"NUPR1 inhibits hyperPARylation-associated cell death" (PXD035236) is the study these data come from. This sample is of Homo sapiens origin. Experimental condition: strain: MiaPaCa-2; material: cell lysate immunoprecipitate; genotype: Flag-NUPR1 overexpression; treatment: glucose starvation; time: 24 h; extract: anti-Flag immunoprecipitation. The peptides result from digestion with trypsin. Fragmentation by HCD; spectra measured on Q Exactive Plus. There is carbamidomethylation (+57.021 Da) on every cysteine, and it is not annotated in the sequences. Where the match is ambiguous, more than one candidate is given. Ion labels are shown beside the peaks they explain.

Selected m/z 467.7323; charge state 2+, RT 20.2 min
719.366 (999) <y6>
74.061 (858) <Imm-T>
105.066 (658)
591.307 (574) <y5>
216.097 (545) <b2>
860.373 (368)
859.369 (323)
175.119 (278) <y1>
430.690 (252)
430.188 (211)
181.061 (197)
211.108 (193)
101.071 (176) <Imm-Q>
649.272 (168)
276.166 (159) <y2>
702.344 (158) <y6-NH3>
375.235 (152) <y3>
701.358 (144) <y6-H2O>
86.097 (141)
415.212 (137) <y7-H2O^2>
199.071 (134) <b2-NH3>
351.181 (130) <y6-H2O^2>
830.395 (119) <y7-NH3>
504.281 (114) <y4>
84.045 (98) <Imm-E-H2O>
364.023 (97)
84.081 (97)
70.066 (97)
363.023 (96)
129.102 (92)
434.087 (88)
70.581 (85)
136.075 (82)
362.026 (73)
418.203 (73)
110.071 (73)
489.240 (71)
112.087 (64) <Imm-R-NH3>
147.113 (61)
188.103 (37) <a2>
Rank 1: SQQSEVTR
Conf.: 0.99
Alternative assignments: none
PTMs: none; Calculated monoisotopic mass: 933.4516 Da; Error: -1.6 ppm; Matched intensity: 58%; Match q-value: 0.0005; From protein: SH3 domain-binding glutamic acid-rich-like protein 3 (SH3BGRL3, Q9H299); Residues: 19-26; Species: Homo sapiens